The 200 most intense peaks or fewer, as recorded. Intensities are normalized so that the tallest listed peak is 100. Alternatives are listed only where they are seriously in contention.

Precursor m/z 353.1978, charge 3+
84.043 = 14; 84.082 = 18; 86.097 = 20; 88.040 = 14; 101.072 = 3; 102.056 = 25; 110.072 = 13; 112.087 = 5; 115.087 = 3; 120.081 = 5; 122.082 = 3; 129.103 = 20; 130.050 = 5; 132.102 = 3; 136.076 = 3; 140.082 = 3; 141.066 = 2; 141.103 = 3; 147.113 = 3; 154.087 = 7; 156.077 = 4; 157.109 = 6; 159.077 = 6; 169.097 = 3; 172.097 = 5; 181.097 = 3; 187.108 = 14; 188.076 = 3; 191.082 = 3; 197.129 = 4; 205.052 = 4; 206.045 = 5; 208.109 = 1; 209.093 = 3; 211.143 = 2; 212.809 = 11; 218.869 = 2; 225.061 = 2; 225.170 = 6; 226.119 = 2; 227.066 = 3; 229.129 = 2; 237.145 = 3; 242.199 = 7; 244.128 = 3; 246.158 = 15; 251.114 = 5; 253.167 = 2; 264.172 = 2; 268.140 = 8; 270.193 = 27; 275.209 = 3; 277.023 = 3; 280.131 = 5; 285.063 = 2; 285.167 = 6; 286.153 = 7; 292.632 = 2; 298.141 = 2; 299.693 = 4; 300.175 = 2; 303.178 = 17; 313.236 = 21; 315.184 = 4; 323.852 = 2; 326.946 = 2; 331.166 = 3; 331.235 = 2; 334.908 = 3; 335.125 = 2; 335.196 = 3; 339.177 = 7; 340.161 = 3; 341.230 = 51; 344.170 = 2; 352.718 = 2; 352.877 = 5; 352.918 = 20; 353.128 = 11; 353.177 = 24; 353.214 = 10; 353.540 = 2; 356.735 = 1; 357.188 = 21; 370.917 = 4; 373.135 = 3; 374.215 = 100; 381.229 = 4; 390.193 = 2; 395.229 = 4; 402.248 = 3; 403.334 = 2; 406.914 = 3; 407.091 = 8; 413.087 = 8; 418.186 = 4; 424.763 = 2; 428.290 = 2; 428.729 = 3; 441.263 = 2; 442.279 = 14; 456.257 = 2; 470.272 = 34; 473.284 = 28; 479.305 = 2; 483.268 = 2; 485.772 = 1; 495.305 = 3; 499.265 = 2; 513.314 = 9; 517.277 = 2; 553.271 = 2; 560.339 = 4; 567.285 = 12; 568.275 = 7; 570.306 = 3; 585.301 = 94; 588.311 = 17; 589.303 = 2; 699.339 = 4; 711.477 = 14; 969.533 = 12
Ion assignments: 374.215 [y3], 585.301 [b5], 341.230 [b3], 470.272 [b4], 473.284 [y4], 270.193 [b2], 102.056 [E immonium], 313.236 [a3], 357.188 [y3-NH3], 86.097 [L/I immonium], 588.311 [y5], 246.158 [y2], 88.040 [D immonium], 442.279 [a4], 567.285 [b5-H2O], 242.199 [a2], 568.275 [b5-NH3], 285.167 [int QR], 112.087 [R-NH3 immonium], 699.339 [y6-H2O], 101.072 [Q immonium], 570.306 [y5-H2O], 237.145 [y4(2+)], 499.265 [int DVQR], 253.167 [b2-NH3], 456.257 [y4-NH3], 229.129 [y2-NH3]
Best candidate: RLAEDVQRA, 99%
Molecular formula: C43H76N16O15
Monoisotopic mass: 1056.5676 Da
Mass error: +3.7 ppm
Share of listed intensity explained: 53%
Organism: Homo sapiens

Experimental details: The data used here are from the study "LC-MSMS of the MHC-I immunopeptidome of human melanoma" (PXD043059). Species sampled: Homo sapiens. Conditions of this sample: extract: MHC class I immunoprecipitated peptides. The peptides were measured without protease digestion. Analysis was carried out on orbitrap.